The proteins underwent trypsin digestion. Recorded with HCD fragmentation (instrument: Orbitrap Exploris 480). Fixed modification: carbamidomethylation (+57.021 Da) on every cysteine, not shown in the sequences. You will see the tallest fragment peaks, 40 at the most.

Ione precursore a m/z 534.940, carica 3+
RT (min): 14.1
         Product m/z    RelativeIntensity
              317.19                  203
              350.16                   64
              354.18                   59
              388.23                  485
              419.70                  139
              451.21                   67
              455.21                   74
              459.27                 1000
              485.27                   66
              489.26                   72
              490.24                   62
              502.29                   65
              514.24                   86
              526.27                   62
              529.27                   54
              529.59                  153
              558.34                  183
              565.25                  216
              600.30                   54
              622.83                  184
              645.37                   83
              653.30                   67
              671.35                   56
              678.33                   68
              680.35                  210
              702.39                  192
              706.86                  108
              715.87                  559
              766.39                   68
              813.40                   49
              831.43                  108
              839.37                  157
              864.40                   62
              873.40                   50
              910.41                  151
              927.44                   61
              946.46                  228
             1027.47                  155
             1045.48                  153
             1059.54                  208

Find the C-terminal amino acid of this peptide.
Arginine, R.

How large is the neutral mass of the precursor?
1601.798 Da, i.e. (m/z − 1.00728) × 3.

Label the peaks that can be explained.
y3 at 317.19, y4 at 388.23, y5 at 459.27, y6 at 558.34, y7 at 645.37, y8 at 702.39, y9 at 831.43, y10 at 946.46, y11 at 1059.54, y13^2 at 622.83, y14^2 at 680.35, y15^2 at 715.87, y16^2 at 766.39, b11 at 1045.48, y14-H2O^2 at 671.35, y15-H2O^2 at 706.86, b6-H2O at 526.27, b11-H2O at 1027.47, b11-H2O^2 at 514.24, p-NH3^3 at 529.27

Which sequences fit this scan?
ATADGKLDEGSVAAAAR
Assignment confidence: very high, 99%

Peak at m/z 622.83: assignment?
You are looking at y13^2 at m/z 622.83, which corresponds to the last 13 residues (GKLDEGSVAAAAR), charge 2+.

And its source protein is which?
Protein translocase subunit SecA (secA, Q1D1H8), residues 890 to 906.

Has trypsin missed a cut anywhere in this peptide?
Missed after K6; count 1.